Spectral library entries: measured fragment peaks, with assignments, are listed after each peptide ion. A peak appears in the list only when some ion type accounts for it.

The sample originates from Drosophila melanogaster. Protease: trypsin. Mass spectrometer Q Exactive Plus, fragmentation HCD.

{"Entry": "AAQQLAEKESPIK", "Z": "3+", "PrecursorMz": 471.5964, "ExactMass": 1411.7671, "mzs": [101.071,115.087,129.102,130.086,143.082,147.113,183.149,200.103,211.144,257.125,260.197,328.162,351.213,357.250,444.282,447.917,451.253,507.796,562.820,563.314,571.825,573.327,626.849,627.342,635.854,671.373,701.420,830.461,901.499,1014.584,1142.641], "intensities": [25,92,27,21,56,40,6,13,4,7,5,5,5,9,15,5,17,14,18,29,27,9,47,100,33,31,8,11,20,12,4], "ion": ["Imm-Q","a2","y1-H2O","y1-NH3","b2","y1","internal PI-CO","internal AQ","internal PI","internal QQ","y2","internal AQQ","y6++","y3","y4","y12+++","y8++","y9++","y10-H2O++","y10-NH3++","y10++","y5","y11-H2O++","y11-NH3++","y11++","y12++","y6","y7","y8","y9","y10"]}
Certainty: 99%

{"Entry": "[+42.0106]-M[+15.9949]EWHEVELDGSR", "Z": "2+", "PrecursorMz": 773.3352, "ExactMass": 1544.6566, "mzs": [110.071,159.092,175.119,190.053,319.096,319.173,521.251,614.292,642.233,669.805,676.328,678.809,679.314,741.336,764.333,771.277,775.396,870.348,904.437,1041.496], "intensities": [16,21,29,19,9,35,35,11,7,7,14,9,11,100,16,7,26,6,41,30], "ion": ["Imm-H","Imm-W","y1","b1","b2","y3","y9++","y10++","b4","y11-H2O++","y6","y11++","y11++ 13C","prec-CH4SO++","prec-H2O++","b5","y7","b6","y8","y9"]}
Certainty: 99%